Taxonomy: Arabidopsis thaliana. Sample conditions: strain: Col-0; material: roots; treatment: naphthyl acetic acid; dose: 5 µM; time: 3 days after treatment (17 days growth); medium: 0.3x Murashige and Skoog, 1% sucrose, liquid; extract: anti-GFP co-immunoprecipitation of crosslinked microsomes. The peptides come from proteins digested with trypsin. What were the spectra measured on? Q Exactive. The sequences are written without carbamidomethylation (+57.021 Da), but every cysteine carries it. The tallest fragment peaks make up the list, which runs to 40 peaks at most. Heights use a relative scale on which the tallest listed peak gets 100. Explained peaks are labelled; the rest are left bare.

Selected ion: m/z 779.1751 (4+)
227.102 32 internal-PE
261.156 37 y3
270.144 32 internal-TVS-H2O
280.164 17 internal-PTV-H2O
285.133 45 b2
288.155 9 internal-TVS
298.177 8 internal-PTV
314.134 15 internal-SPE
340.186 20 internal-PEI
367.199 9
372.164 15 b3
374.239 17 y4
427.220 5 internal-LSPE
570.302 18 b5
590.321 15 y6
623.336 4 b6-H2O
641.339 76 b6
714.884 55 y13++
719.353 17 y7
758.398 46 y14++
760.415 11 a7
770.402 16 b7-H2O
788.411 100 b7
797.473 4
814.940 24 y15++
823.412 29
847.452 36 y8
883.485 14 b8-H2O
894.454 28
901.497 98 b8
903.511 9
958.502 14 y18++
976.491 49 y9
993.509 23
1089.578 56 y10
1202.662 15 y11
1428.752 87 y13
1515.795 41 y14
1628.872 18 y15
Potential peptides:
1) FHSVVAFLPTVSTVLSPEIIEKESEIGGK | very high
Modifications: none | Molecular formula: C143H229N33O44 | Theoretical neutral mass: 3112.6696 Da | Bonds covered: 18 of 28 | Observed mass: 3112.671 Da | Order taken from the database: F1-H2, P9-V11, S12-V14, P17-E18, S24-E25, G27-K29